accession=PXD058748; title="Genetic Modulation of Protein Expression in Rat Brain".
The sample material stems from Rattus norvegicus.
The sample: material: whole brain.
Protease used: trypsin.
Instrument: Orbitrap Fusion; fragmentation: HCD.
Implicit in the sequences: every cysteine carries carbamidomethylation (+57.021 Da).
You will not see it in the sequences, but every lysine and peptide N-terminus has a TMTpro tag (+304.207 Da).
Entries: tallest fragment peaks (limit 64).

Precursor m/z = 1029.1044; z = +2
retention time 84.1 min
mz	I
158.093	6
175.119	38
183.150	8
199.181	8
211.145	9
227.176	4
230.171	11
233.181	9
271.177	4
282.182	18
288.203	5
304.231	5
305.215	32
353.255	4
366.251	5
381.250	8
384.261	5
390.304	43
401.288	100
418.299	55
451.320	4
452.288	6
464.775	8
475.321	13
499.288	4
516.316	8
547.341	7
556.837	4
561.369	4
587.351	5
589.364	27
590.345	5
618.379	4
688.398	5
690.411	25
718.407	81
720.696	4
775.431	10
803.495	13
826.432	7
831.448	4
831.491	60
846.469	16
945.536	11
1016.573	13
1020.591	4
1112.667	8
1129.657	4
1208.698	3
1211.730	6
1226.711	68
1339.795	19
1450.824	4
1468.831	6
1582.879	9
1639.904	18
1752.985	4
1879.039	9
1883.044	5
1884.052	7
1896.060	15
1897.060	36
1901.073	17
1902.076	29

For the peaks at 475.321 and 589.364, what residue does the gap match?
Observed 114.043, residue mass 114.043, matched to asparagine (N).

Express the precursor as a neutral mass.
It is 2056.194 Da, since (m/z − 1.00728) × 2 gives that value.

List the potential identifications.
LGNELPLAVASTADLIR [0.99]

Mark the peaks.
401.288 -> y3+; 718.407 -> b4+; 1226.711 -> y12+; 831.491 -> b5+; 418.299 -> b1+; 390.304 -> a1+; 175.119 -> y1+; 305.215 -> whole tag; 589.364 -> b3+; 690.411 -> a4+; 1339.795 -> y13+; 282.182 -> PLA internal; 1639.904 -> y16+; 846.469 -> y8+; 475.321 -> b2+; 803.495 -> a5+; 1016.573 -> y10+; 945.536 -> y9+; 775.431 -> y7+; 1582.879 -> y15+; 211.145 -> LP internal; 516.316 -> y4+; 1112.667 -> b8+; 199.181 -> LI-CO internal; 381.250 -> PLAV internal; 183.150 -> LP-CO internal; 158.093 -> y1-NH3+; 1468.831 -> y14+; 1211.730 -> b9+; 452.288 -> PLAVA internal; 688.398 -> y6+; 288.203 -> y2+; 587.351 -> y5+; 384.261 -> y3-NH3+; 1450.824 -> y14-H2O+; 561.369 -> a3+; 271.177 -> y2-NH3+; 499.288 -> y4-NH3+; 1020.591 -> precursor-NH3++; 1129.657 -> y11+; 1752.985 -> b15-NH3+; 227.176 -> LI internal; 1208.698 -> y12-H2O+

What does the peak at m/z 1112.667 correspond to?
Ion b8+ is the peak at m/z 1112.667: the first 8 residues (LGNELPLA), charge 1+.

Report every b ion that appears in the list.
b1, b2, b3, b4, b5, b8 and b9.

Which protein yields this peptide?
LAS1-like, ribosome biogenesis factor (Las1l, A0A096MJM8), residues 65 to 81 (other genes whose proteins hold it: 1).